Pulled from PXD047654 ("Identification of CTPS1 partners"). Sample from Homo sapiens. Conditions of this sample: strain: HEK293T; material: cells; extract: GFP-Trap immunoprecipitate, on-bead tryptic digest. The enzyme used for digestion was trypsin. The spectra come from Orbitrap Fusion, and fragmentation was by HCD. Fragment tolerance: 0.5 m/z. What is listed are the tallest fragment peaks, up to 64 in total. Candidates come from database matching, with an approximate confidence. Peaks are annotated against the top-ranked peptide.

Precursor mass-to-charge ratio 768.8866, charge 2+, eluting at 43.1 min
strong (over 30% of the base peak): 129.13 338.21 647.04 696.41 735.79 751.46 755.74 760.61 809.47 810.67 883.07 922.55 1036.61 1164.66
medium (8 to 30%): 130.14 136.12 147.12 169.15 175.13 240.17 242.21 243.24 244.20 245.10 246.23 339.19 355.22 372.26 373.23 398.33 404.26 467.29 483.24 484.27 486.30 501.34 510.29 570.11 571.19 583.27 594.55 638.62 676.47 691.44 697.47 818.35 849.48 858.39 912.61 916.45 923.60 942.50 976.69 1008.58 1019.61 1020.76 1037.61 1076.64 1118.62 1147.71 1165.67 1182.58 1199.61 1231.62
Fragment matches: y1 = 175.13; y2 = 338.21; y4 = 510.29; y6 = 696.41; y7 = 809.47; y8 = 922.55; y9 = 1036.61; y10 = 1164.66; y11^2 = 647.04; b2 = 245.10; b3 = 373.23; b4 = 501.34; b11 = 1199.61; y9-NH3 = 1019.61; b3-H2O = 355.22; b4-H2O = 483.24; b11-NH3 = 1182.58; immonium Y = 136.12; y6 isotope = 697.47; y7 isotope = 810.67; y8 isotope = 923.60; y9 isotope = 1037.61; y10 isotope = 1165.67
Interpretation: DEKQNLLSVGDYR
Estimated confidence: very strong
Calculated monoisotopic mass: 1535.7580 Da
Error: +0.4 ppm
Bond coverage: 9 of 12
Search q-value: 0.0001
Organism: Homo sapiens
Observed mass: 1535.759 Da